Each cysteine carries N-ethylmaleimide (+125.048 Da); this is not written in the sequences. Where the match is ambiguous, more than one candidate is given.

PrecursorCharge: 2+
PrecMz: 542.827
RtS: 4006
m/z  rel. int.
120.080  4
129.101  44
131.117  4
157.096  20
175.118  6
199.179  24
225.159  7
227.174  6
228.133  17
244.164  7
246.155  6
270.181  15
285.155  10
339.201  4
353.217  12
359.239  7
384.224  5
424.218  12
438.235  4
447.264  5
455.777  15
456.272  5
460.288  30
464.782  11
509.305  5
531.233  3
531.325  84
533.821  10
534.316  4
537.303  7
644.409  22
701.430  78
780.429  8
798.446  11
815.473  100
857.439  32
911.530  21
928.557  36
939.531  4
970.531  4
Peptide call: GVLNGLATLAR (99%)
PTMs: none | Molecular formula: C47H85N15O14 | Calculated mass: 1083.6400 Da | Intensity explained: 81% | Cleavages seen: 9 of 10 | Neutral mass: 1083.639 Da | Order not fixed by the main ion series: G1-V2
Matched peaks:
- a2, 129.101
- b2, 157.096
- y1, 175.118
- int. LN, 228.133
- y2, 246.155
- b3, 270.181
- int. LNG, 285.155
- y3, 359.239
- b4, 384.224
- b5-NH3, 424.218
- y9-H2O(2+), 455.777
- y9-NH3(2+), 456.272
- y4, 460.288
- y9(2+), 464.782
- y5, 531.325
- prec-H2O(2+), 533.821
- prec-NH3(2+), 534.316
- b6-NH3, 537.303
- y6, 644.409
- y7, 701.430
- y8-NH3, 798.446
- y8, 815.473
- y9-NH3, 911.530
- y9, 928.557

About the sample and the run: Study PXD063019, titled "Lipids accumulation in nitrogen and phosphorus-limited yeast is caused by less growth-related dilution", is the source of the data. The study's record names Yarrowia lipolytica and Rhodotorula toruloides. Sample conditions: strain: IFO0880; material: cells; method: label-free data-dependent acquisition, Orbitrap Fusion Lumos. Digestion enzyme: trypsin. MS2 fragmentation method: HCD.